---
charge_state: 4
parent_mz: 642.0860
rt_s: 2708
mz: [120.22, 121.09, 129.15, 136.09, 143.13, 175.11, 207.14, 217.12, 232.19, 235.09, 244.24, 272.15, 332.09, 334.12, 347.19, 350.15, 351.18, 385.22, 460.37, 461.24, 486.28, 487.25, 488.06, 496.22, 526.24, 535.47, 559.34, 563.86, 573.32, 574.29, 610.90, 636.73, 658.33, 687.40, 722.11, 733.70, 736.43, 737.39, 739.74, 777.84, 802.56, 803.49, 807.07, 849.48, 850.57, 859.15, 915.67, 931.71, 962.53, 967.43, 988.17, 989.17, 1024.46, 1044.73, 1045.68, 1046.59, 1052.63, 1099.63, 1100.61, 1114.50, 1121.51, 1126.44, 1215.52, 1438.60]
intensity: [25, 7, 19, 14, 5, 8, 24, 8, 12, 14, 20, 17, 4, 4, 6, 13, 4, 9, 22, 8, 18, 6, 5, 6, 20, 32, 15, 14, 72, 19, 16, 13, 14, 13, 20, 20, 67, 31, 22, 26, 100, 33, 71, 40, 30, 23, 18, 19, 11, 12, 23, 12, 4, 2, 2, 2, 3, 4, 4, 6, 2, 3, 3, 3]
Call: FSDLKLNGPQDHNHLLYSTIPR (confidence 99%)
Mods: none; Elemental formula: C115H177N33O34; Calculated monoisotopic mass: 2564.3136 Da; Precursor error: +0.5 ppm; Matched intensity: 69%; Bonds covered: 16 of 21; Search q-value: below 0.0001; Order taken from the database: K5-L6, N7-Q10, H12-N13
Identified fragments: 802.56: b14++; 573.32: y5; 807.07: y21+++; 736.43: y6; 849.48: y7; 535.47: b14+++; 737.39: y6 isotope; 777.84: y20+++; 120.22: F immonium; 207.14: a2; 988.17: y17++ or b17-H2O++; 859.15: b15++; 739.74: y19+++; 931.71: y16++; 915.67: b16++; 486.28: y4; 272.15: y2; 610.90: b16+++; 136.09: Y immonium; 235.09: b2; 687.40: b6-NH3; 350.15: b3; 232.19: b4++; 962.53: y8; 385.22: y3; 175.11: y1; 217.12: b2-H2O; 487.25: y4 isotope; 332.09: b3-H2O; 1100.61: b10; 1099.63: y9; 351.18: b3 isotope; 1215.52: b11

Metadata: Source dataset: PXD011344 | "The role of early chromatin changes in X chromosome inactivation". The sample was obtained from Mus musculus. The sample: strain: TX1072 female embryonic stem cell line or derived clone; material: embryonic stem cell nuclear extract; extract: anti-FLAG immunoprecipitation, on-bead digest. Digestion protease: trypsin. Acquired on Orbitrap Fusion with HCD. Fragments were measured at unit resolution, so match them within 0.5 m/z.